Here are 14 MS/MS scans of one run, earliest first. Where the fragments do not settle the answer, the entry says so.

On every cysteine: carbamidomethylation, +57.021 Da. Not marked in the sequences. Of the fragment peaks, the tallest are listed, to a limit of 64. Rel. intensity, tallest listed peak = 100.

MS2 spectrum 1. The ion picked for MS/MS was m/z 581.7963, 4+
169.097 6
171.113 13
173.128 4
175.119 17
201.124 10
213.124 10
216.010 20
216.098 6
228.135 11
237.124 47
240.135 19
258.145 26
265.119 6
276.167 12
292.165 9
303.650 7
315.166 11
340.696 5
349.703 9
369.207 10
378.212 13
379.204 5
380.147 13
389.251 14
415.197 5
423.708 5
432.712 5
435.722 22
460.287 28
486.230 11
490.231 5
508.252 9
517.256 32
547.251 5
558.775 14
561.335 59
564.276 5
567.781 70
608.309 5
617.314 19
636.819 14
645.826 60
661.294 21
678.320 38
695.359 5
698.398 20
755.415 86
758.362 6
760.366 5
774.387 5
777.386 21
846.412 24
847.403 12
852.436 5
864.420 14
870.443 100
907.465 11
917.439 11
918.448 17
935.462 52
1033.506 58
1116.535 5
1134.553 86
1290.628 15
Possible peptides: none found
Observed mass: 2323.156 Da

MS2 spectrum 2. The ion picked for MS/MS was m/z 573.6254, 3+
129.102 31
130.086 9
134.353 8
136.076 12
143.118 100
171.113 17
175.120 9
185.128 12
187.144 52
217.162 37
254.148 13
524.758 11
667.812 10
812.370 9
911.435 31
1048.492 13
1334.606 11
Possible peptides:
#1 GITINTAHVE[Methyl]YETEK 0.15
#2 GITINTAHVEYE[Methyl]TEK 0.15
#3 GITINTAHVEYETE[Methyl]K 0.15
Observed mass: 1717.854 Da
What each peak is, taking the likeliest candidate: [(812.37, "y6"), (911.44, "y7"), (1048.49, "y8"), (524.76, "y8++"), (1334.61, "y11"), (667.81, "y11++"), (171.11, "b2"), (129.10, "y1-H2O"), (130.09, "y1-NH3"), (254.15, "b3-H2O"), (143.12, "a2"), (136.08, "immonium Y")]

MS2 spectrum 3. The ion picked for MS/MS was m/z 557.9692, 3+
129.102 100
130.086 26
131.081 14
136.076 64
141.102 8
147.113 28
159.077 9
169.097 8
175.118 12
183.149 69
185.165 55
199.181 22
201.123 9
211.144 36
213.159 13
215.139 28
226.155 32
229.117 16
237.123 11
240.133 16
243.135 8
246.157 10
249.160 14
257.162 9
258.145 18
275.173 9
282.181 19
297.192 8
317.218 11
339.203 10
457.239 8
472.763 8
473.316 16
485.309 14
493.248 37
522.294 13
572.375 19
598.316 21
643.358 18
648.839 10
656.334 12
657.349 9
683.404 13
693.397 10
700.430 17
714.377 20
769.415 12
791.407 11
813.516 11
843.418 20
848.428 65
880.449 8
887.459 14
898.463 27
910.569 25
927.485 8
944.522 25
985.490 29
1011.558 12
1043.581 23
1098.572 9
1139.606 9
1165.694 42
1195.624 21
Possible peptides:
#1 IVYTPLHGTGE[Methyl]MLAR 0.80
Observed mass: 1670.886 Da
What each peak is: [(175.12, "y1"), (246.16, "y2"), (791.41, "y7"), (848.43, "y8"), (985.49, "y9"), (493.25, "y9++"), (1098.57, "y10"), (1195.62, "y11"), (598.32, "y11++"), (648.84, "y12++"), (213.16, "b2"), (185.17, "a2"), (136.08, "immonium Y")]

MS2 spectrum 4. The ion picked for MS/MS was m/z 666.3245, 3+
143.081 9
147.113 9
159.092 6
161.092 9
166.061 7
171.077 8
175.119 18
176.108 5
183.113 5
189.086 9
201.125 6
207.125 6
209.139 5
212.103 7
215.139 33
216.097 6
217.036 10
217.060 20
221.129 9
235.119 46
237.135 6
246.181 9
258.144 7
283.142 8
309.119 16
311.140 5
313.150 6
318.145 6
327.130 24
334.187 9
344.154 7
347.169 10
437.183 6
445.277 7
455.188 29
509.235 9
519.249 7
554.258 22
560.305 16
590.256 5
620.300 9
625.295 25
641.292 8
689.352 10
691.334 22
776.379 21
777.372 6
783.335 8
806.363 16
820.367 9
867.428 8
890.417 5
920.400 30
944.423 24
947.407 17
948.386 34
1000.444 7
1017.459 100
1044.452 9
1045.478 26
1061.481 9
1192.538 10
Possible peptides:
#1 EIPDGGQVAIPNDATNE[Methyl]SR 0.40
Observed mass: 1995.952 Da
What each peak is: [(175.12, "y1"), (519.25, "y4"), (620.30, "y5"), (691.33, "y6"), (806.36, "y7"), (920.40, "y8"), (1017.46, "y9"), (509.24, "y9++"), (867.43, "b9"), (1000.44, "y9-NH3"), (215.14, "a2"), (327.13, "internal-PND"), (455.19, "internal-PDGGQ"), (554.26, "internal-PDGGQV")]

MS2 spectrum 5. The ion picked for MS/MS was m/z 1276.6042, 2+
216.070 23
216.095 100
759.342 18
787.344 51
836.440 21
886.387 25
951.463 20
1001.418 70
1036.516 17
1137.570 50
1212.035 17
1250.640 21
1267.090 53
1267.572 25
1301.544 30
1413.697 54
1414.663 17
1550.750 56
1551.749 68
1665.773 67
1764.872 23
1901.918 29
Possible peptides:
#1 SAQSFEHVDHYLTAESWYRPK picked at isotope +1 0.90
Modifications: none | Intensity explained: 95% | Bonds covered: 9 of 20 | From protein: Glucosyltransferase-I (gtfB, P08987) | Position in protein: 229-249 | Observed mass: 2551.194 Da (M+1 peak)
What each peak is: [(836.44, "y6"), (1036.52, "y8"), (1137.57, "y9"), (1250.64, "y10"), (1413.70, "y11"), (1550.75, "y12"), (1665.77, "y13"), (1764.87, "y14"), (1901.92, "y15"), (951.46, "y15++"), (787.34, "b7"), (886.39, "b8"), (1001.42, "b9"), (1301.54, "b11"), (1414.66, "b12"), (759.34, "a7"), (1267.09, "precursor-H2O++"), (1267.57, "precursor-NH3++"), (216.10, "internal-QS"), (1551.75, "y12 M+1")]

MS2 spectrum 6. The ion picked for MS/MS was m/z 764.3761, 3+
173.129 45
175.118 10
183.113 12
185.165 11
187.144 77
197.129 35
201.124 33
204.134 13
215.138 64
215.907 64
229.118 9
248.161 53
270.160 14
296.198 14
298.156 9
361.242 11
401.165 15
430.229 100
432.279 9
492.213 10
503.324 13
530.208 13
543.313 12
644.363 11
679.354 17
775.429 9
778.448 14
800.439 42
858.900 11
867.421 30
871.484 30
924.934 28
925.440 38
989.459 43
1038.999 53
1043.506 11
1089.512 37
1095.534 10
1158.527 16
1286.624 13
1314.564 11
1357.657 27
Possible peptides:
#1 ITVEDTFQAKDQDFQAALTK + a sodium ion in place of a proton (+21.982 Da) (site open) 0.90
From protein: ABC transporter substrate-binding protein (IGS65_000420, A0AAX1K2I9) | Position in protein: 208-227 | Observed mass: 2290.106 Da
What each peak is: [(248.16, "y2"), (361.24, "y3"), (432.28, "y4"), (503.32, "y5"), (778.45, "y7"), (1043.51, "y9"), (1158.53, "y10"), (1286.62, "y11"), (1357.66, "y12"), (867.42, "y15++"), (924.93, "y16++"), (989.46, "y17++"), (1039.00, "y18++"), (1089.51, "y19++"), (215.14, "b2"), (858.90, "y15-NH3++"), (197.13, "b2-H2O"), (296.20, "b3-H2O"), (187.14, "a2"), (173.13, "internal-TV-CO"), (183.11, "internal-TV-H2O"), (201.12, "internal-TV"), (229.12, "internal-VE"), (925.44, "y16++ M+1")]

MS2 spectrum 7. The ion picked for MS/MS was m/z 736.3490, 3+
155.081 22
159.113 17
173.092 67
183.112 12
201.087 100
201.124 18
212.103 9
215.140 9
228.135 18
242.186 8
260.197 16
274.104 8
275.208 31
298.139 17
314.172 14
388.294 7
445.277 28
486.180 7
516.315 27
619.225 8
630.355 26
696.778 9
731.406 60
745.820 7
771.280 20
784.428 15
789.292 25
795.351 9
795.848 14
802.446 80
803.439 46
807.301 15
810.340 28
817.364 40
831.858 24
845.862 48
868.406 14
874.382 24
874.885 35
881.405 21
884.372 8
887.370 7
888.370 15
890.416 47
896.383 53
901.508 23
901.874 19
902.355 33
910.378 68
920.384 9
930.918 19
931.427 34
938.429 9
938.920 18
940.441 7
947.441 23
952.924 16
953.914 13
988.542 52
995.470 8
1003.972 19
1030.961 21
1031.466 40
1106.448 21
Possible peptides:
#1 AEINPNVVGYSFTMEEIKK + a calcium ion in place of two protons (+37.947 Da) (site open) 0.40
Observed mass: 2206.025 Da
What each peak is: [(275.21, "y2"), (388.29, "y3"), (890.42, "y15++"), (947.44, "y16++"), (1003.97, "y17++"), (201.09, "b2"), (314.17, "b3"), (1030.96, "b18++"), (881.41, "y15-H2O++"), (938.43, "y16-H2O++"), (938.92, "y16-NH3++"), (995.47, "y17-NH3++"), (173.09, "a2"), (1031.47, "b18++ M+1")]

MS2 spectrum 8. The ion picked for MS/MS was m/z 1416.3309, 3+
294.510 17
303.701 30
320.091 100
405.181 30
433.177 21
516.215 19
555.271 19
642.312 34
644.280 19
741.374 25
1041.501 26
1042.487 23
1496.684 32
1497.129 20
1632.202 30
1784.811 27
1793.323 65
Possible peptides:
#1 DM[Oxidation]GLTQPILGPDGFNDEKYVEGAGAANTNNVHYVSGYSTK picked at isotope +1 0.35
#2 DM[Oxidation]GLTQPILGPDGFN[Deamidated]DEKYVEGAGAANTNNVHYVSGYSTK 0.05
#3 DM[Oxidation]GLTQPILGPDGFNDEKYVEGAGAAN[Deamidated]TNNVHYVSGYSTK 0.05
#4 DM[Oxidation]GLTQPILGPDGFNDEKYVEGAGAANTN[Deamidated]NVHYVSGYSTK 0.05
Observed mass: 4245.971 Da (M+1 peak)
What each peak is, taking the likeliest candidate: [(555.27, "y5"), (642.31, "y6"), (741.37, "y7"), (1041.50, "y9"), (320.09, "b3"), (433.18, "b4"), (1496.68, "b29++"), (516.22, "b5-H2O"), (644.28, "b6-H2O"), (405.18, "a4")]

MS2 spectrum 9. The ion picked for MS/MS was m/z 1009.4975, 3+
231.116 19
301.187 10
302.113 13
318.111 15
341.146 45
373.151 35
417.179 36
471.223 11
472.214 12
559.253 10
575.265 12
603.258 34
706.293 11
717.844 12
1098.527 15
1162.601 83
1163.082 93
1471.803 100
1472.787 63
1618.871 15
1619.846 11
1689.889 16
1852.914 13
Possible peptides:
#1 VMADWVPDQMYAFPEKEVVTATRVDK picked at isotope +1 0.50
#2 VMADWVPDQ[Deamidated]MYAFPEKEVVTATRVDK 0.40
From protein: Glucosyltransferase-I (gtfB, P08987) | Position in protein: 926-951 | Observed mass: 3025.471 Da (M+1 peak)
What each peak is, taking the likeliest candidate: [(1471.80, "y13"), (1618.87, "y14"), (231.12, "b2"), (417.18, "b4"), (603.26, "b5"), (575.27, "a5"), (302.11, "internal-DW"), (318.11, "internal-MAD"), (341.15, "internal-PDQ"), (373.15, "internal-ADW"), (472.21, "internal-ADWV")]

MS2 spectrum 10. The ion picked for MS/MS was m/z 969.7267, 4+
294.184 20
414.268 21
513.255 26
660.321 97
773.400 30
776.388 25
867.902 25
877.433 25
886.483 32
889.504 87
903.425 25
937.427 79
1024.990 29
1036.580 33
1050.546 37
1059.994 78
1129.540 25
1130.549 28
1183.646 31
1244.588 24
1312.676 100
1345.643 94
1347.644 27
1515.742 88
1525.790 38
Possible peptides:
#1 RGFVQGMTHFSVGEEAASVGAIQGLTDQDIIFSNHR picked at isotope +1 0.80
#2 RGFVQGMTHFSVGEEAASVGAIQ[Deamidated]GLTDQDIIFSNHR 0.05
From protein: Thiamine pyrophosphate-dependent dehydrogenase E1 component subunit alpha (IGS65_008290, A0AAX1K1M4) | Position in protein: 41-76 | Observed mass: 3874.878 Da (M+1 peak)
What each peak is, taking the likeliest candidate: [(513.26, "y4"), (660.32, "y5"), (773.40, "y6"), (886.48, "y7"), (1244.59, "y10"), (1345.64, "y11"), (1515.74, "y13"), (776.39, "b7"), (877.43, "b8"), (1347.64, "b12"), (1059.99, "b21++"), (937.43, "b18-H2O++")]

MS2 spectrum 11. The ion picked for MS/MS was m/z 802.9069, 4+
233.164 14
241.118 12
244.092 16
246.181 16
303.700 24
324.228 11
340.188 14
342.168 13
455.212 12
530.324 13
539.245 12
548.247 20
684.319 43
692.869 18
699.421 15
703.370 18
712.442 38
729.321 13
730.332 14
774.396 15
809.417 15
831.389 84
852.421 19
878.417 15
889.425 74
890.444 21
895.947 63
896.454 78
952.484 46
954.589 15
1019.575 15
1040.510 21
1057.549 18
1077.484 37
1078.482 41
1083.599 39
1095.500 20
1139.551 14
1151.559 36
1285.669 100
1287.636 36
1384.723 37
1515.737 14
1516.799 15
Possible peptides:
#1 TPE[Methyl]VDQFYTPLLSSTMVSDELERPNVVK 0.35
Observed mass: 3207.598 Da
What each peak is: [(246.18, "y2"), (712.44, "y6"), (954.59, "y8"), (1083.60, "y9"), (1285.67, "y11"), (1384.72, "y12"), (692.87, "y12++"), (852.42, "y15++"), (895.95, "y16++"), (952.48, "y17++"), (1057.55, "y19++"), (342.17, "b3"), (684.32, "b6"), (831.39, "b7"), (1095.50, "b9"), (1077.48, "b9-H2O"), (1078.48, "b9-NH3"), (1287.64, "b11-H2O"), (241.12, "internal-PE[Methyl]"), (244.09, "internal-DQ"), (324.23, "internal-PLL"), (340.19, "internal-PE[Methyl]V"), (455.21, "internal-PE[Methyl]VD"), (730.33, "internal-PE[Methyl]VDQF"), (896.45, "y16++ M+1")]

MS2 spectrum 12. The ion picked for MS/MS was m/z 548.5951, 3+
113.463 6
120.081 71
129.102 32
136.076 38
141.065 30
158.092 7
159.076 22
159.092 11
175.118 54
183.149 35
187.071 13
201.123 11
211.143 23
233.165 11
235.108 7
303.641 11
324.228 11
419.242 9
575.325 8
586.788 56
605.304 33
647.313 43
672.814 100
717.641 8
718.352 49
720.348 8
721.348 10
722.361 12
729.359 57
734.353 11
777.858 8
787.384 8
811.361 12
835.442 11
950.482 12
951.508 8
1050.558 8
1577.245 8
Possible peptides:
#1 ADIGDFLGVEGEIMR, carrying a sodium ion in place of a proton (+21.982 Da) at an undetermined site 0.90
From protein: Lysine--tRNA ligase (lysS, Q8DUW8) | Position in protein: 110-124 | Observed mass: 1642.763 Da
What each peak is: [(175.12, "y1"), (419.24, "y3"), (605.30, "y5"), (734.35, "y6"), (672.81, "y12++"), (729.36, "y13++"), (187.07, "b2"), (811.36, "b8"), (158.09, "y1-NH3"), (720.35, "y13-H2O++"), (777.86, "y14-H2O++"), (159.08, "a2"), (120.08, "immonium F")]

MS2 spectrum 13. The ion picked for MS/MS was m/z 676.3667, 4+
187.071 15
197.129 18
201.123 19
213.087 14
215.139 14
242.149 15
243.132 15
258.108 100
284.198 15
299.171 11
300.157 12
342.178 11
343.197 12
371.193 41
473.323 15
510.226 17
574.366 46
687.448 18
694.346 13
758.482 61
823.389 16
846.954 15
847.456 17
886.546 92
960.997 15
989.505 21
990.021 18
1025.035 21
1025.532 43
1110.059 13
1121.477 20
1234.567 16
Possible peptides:
#1 AGEIIGIAGIDGNGQSELVQAITGLRK plus a sodium ion in place of a proton (+21.982 Da), site not determined 0.40
Observed mass: 2701.438 Da
What each peak is: [(473.32, "y4"), (574.37, "y5"), (687.45, "y6"), (758.48, "y7"), (886.55, "y8"), (846.95, "y16++"), (961.00, "y18++"), (989.51, "y19++"), (1025.04, "y20++"), (258.11, "b3"), (371.19, "b4"), (343.20, "a4"), (187.07, "internal-GE"), (197.13, "internal-IT-H2O"), (215.14, "internal-IT"), (242.15, "internal-GIA"), (243.13, "internal-EI"), (284.20, "internal-IIG"), (299.17, "internal-VQA"), (300.16, "internal-GEI"), (847.46, "y16++ M+1"), (1025.53, "y20++ M+1")]

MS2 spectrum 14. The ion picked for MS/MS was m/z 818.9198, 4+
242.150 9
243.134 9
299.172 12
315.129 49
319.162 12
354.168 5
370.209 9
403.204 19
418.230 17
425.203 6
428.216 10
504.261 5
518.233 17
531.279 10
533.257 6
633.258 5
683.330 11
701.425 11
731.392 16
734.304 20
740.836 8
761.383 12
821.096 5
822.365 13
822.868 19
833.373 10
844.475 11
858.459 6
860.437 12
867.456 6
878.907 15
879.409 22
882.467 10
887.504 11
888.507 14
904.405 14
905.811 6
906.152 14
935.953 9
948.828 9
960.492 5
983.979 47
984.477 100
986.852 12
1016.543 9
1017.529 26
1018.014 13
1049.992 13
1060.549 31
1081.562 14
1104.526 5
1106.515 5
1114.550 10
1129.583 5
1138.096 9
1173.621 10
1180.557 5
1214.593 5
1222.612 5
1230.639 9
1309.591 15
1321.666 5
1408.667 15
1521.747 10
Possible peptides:
#1 GEQLEAAINALKNGEVLLVENTRFEDVDGK picked at isotope +1 0.45
#2 GEQLEAAIN[Deamidated]ALKNGEVLLVENTRFEDVDGK 0.30
Observed mass: 3271.650 Da (M+1 peak)
What each peak is, taking the likeliest candidate: [(319.16, "y3"), (418.23, "y4"), (533.26, "y5"), (1180.56, "y10"), (1309.59, "y11"), (1408.67, "y12"), (1521.75, "y13"), (761.38, "y13++"), (867.46, "y15++"), (960.49, "y17++"), (1081.56, "y19++"), (1138.10, "y20++"), (1173.62, "y21++"), (1230.64, "y22++"), (858.46, "y23+++"), (905.81, "y25+++"), (948.83, "y26+++"), (315.13, "b3"), (428.22, "b4"), (1129.58, "y20-NH3++"), (299.17, "internal-AIN"), (370.21, "internal-AAIN"), (906.15, "y25+++ M+1")]

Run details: organism=Streptococcus mutans serotype C. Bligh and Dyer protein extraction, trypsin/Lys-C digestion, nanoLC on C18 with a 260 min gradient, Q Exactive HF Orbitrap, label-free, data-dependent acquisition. Experimental condition: material: cytoplasmic membrane; medium: Terleckyj defined medium; genotype: srtA deletion. Enzyme used for proteolysis: trypsin. Instrument used: Q Exactive HF.